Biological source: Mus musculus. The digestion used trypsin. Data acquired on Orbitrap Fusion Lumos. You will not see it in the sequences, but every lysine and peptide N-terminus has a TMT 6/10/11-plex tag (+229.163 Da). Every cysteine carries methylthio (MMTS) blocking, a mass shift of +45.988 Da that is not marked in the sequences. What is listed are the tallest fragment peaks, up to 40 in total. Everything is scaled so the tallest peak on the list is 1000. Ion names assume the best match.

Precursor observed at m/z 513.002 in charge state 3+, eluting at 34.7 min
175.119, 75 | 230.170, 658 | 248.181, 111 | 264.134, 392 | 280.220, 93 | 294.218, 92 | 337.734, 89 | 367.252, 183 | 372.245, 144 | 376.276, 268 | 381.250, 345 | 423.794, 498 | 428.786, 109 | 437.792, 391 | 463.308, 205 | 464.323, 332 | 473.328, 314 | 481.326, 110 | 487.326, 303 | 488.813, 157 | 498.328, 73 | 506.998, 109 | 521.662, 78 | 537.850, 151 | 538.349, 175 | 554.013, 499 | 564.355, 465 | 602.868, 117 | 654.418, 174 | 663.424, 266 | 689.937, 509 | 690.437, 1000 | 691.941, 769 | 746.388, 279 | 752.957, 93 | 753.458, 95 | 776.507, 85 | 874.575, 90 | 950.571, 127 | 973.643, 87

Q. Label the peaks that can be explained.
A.
ion	m/z
intact tag	230.170
b1++	294.218
b2++	337.734
b3-H2O++	372.245
y1	376.276
b3++	381.250
b4-H2O++	428.786
b4++	437.792
y2	463.308
b5++	487.326
precursor-H2O+++	506.998
b6++	537.850
b6++ M+1	538.349
y3	564.355
y4	663.424
y5	776.507
b4	874.575
y7	950.571
b5	973.643

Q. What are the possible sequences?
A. KSSLVTSK
Confidence in the match: almost certain, 99%

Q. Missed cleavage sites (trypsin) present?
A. 1 missed: after K1.

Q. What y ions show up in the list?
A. y1, y2, y3, y4, y5 and y7.

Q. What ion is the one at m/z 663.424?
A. m/z 663.424 is due to y4, that is, the last 4 residues (VTSK), charge 1+.